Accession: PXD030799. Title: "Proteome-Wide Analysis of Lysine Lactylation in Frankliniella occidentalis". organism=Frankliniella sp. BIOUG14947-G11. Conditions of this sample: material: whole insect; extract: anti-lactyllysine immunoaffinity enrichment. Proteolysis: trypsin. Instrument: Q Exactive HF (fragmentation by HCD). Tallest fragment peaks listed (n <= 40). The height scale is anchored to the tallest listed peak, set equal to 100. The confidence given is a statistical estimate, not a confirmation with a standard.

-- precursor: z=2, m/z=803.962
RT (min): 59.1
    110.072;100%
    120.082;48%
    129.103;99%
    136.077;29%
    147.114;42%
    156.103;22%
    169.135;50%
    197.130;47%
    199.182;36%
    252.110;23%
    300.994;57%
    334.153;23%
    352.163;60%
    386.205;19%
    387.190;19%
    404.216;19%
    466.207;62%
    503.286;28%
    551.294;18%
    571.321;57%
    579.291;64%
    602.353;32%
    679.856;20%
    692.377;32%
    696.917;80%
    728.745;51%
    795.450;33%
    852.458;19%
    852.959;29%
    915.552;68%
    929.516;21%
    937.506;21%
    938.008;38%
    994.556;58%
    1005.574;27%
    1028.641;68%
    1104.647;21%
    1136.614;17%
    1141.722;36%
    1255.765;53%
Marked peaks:
147.114 → y1
404.216 → y3
503.286 → y4
602.353 → y5
915.552 → y7
1028.641 → y8
1141.722 → y9
1255.765 → y10
696.917 → y11++
352.163 → b3
466.207 → b4
579.291 → b5
692.377 → b6
1005.574 → b8
1104.647 → b9
129.103 → y1-H2O
386.205 → y3-H2O
387.190 → y3-NH3
334.153 → b3-H2O
551.294 → a5
795.450 → parent-NH3++
252.110 → HN internal
110.072 → H immonium
Ranking:
1) DVHNIILK(lac)VVQEK - high
Modifications: lactylation on K8 | Chemical formula: C72H123N19O22 | Calculated mass: 1605.9090 Da | Explained intensity: 62% | Cleavages seen: 9 of 12 | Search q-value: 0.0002 | Measured neutral mass: 1605.909 Da